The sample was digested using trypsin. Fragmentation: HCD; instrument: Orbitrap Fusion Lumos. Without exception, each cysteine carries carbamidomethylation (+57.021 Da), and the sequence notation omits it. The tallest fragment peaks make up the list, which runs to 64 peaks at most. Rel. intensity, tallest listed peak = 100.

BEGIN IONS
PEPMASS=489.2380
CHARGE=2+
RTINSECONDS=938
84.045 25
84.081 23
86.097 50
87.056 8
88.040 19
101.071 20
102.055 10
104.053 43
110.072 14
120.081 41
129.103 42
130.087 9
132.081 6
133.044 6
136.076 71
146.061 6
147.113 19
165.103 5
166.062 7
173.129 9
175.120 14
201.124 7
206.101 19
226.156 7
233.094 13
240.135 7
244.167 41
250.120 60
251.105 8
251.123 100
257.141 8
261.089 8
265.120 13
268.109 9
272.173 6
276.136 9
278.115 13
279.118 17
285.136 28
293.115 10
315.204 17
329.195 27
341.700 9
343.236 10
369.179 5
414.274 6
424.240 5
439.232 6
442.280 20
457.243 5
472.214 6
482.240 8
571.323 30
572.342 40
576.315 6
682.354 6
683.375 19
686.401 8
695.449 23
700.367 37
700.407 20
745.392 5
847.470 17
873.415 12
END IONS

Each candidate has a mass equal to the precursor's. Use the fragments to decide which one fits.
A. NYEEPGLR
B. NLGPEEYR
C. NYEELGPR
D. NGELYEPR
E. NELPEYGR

Option C. Matches (b and y ions) = 5 for A, 1 for B, 7 for C, 2 for D and 1 for E.

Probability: 99%
Peaks accounted for: 136.076 (Imm-Y) | 250.120 (a2) | 86.097 (Imm-L/I) | 700.367 (y6) | 571.323 (y5) | 329.195 (y3) | 84.045 (Imm-E-H2O) | 442.280 (y4) | 175.120 (y1) | 278.115 (b2) | 102.055 (Imm-E) | 87.056 (a1) | 261.089 (b2-NH3) | 682.354 (y6-H2O) | 272.173 (y2)